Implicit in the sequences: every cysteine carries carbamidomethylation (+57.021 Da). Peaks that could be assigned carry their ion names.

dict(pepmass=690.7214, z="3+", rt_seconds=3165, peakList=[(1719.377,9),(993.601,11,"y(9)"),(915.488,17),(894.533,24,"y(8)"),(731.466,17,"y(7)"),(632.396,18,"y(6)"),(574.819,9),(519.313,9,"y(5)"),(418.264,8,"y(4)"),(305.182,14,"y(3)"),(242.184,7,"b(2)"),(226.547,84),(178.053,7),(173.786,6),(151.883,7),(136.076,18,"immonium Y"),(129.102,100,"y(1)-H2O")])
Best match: IKGAAEKSEYVYVITISAK - highly likely, 90%
Molecular formula: C95H156N22O29
Monoisotopic mass: 2069.1409 Da
Precursor error: +0.7 ppm
Intensity explained: 62%
Bonds covered: 8 of 18
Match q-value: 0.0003

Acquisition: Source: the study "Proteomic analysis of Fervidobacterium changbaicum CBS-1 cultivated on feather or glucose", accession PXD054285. Sample origin: Fervidobacterium changbaicum. Sample details: strain: CBS-1; genome: CP026721. Protein cleavage by trypsin. For these measurements the instrument was Orbitrap Exploris 480.